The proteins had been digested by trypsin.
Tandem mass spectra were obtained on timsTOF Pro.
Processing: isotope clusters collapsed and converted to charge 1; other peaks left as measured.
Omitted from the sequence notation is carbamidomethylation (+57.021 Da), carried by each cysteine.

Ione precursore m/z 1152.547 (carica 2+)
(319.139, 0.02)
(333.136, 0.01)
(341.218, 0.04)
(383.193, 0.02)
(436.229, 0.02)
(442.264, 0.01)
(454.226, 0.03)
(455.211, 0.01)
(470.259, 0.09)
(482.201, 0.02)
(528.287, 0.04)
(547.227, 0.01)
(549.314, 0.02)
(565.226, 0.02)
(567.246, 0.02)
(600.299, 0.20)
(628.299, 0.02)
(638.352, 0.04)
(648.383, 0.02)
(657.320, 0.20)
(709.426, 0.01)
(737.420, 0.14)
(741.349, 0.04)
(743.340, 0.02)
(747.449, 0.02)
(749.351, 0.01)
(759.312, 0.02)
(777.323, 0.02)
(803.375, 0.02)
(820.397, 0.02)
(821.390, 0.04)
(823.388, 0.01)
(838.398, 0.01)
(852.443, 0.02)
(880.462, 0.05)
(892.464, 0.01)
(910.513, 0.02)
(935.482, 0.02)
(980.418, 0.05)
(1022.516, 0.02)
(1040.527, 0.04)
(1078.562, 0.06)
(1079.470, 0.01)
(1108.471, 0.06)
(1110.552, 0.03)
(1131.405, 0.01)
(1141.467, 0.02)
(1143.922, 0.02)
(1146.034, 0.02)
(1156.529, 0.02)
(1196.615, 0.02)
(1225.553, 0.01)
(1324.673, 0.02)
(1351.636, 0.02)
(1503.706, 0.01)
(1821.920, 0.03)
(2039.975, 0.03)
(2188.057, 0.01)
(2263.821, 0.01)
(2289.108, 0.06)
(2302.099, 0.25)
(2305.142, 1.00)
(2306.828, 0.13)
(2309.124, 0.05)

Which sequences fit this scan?
LQVEPAVDTSGVQCYGPGIEGQ - firm

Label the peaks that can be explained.
y(3) (333.14) | b(3) (341.22) | PAVD internal (383.19) | a(4) (442.26) | QVEP internal (454.23) | b(4) (470.26) | y(6) (600.30) | b(6) (638.35) | y(7) (657.32) | a(7) (709.43) | b(7) (737.42) | b(8) (852.44) | b(9)-H2O (935.48) | y(9) (980.42) | b(10)-H2O (1022.52) | b(10) (1040.53) | y(10) (1108.47) | b(12) (1196.62) | b(13) (1324.67)

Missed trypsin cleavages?
There are none.

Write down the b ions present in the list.
b3, b4, b6, b7, b8, b10, b12 and b13.